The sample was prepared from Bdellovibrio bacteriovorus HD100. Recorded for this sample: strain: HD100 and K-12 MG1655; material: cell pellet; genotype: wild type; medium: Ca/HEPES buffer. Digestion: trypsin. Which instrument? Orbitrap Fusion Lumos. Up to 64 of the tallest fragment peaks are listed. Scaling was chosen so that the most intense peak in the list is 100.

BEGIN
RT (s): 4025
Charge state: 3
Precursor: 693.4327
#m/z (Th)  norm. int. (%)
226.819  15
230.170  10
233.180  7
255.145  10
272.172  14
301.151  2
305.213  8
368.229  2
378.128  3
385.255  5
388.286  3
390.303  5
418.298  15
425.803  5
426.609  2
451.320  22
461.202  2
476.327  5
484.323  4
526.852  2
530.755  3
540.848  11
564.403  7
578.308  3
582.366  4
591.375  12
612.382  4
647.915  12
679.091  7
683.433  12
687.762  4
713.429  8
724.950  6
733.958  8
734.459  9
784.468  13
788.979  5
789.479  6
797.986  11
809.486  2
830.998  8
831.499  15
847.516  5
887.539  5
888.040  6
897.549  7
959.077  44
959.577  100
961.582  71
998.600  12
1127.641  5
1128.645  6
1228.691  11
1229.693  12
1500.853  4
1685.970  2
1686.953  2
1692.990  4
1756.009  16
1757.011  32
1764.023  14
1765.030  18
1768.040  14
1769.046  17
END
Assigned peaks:
- y2-NH3, 255.145
- y2, 272.172
- internal ATQ, 301.151
- cleaved tag, 305.213
- y3-NH3, 368.229
- y3, 385.255
- a1, 390.303
- b1, 418.298
- b2²⁺, 425.803
- b3²⁺, 476.327
- y4, 484.323
- b4²⁺, 540.848
- b5-H2O²⁺, 582.366
- b5²⁺, 591.375
- y5, 612.382
- b6²⁺, 647.915
- b7²⁺, 683.433
- parent-NH3³⁺, 687.762
- y6, 713.429
- b8-H2O²⁺, 724.950
- b8²⁺, 733.958
- b8²⁺ isotope, 734.459
- y7, 784.468
- b9-H2O²⁺, 788.979
- b9-NH3²⁺, 789.479
- b9²⁺, 797.986
- y12²⁺, 830.998
- y12²⁺ isotope, 831.499
- b10²⁺, 847.516
- y8, 897.549
- y9, 998.600
- y10, 1127.641
- y10 isotope, 1128.645
- y11, 1228.691
- y11 isotope, 1229.693
Top candidate: [TMTpro]-LK[TMTpro]TETIATQVIPR
Estimated confidence: 0.99
Modified residues: a TMTpro tag on the N-terminus and a TMTpro tag on K2
Precursor mass error: +0.3 ppm
Source protein: Adenylosuccinate lyase (purB, Q6MLQ8)
Location: 195-207
Taxon: Bdellovibrio bacteriovorus
Observed mass: 2077.276 Da
Residues the ladder does not order: P12-R13